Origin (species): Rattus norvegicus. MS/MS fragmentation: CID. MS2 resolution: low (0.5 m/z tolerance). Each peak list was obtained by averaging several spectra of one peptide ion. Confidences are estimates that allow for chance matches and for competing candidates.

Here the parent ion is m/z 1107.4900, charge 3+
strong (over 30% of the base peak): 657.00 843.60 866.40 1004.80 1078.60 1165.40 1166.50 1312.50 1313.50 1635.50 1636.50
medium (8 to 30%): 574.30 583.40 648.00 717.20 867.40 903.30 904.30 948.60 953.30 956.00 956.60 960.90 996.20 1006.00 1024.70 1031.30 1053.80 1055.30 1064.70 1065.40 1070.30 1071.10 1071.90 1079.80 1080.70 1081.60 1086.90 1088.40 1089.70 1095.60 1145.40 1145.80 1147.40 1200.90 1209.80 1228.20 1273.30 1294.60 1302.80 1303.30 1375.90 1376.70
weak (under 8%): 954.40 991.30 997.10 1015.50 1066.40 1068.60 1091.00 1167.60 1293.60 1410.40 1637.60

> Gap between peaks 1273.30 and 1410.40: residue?
The gap amounts to 137.10; the matching residue is histidine (H) at residue mass 137.06.

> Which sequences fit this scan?
Q[Gln->pyro-Glu]AEEEFWQNQHPQPYIFPDSPGGTSYER
Confidence: high

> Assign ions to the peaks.
y11	1165.40
y12^2	657.00
b17^2	1078.60
y12	1312.50
b16^2	1004.80
b13	1635.50
y11 M+1	1166.50
y8	866.40
y12 M+1	1313.50
y15^2	843.60
b13 M+1	1636.50
y11^2	583.40
y20^2	1145.80
b7	903.30
y18^2	1024.70
y24^3	960.90
y9	953.30
y22^2	1302.80
b15^2	948.60
b9	1145.40
y21^2	1209.80
b6	717.20
b20^2	1228.20
y11-18	1147.40
b10	1273.30
y8 M+1	867.40
y19^2	1088.40
y17^2	956.00
b8	1031.30
b7 M+1	904.30
y22-18^2	1293.60
y18-18^2	1015.50
b11	1410.40
y9 M+1	954.40

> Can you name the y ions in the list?
y8, y9, y11, y12, y15, y17, y18, y19, y20, y21, y22 and y24.

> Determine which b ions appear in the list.
b6, b7, b8, b9, b10, b11, b13, b15, b16, b17 and b20.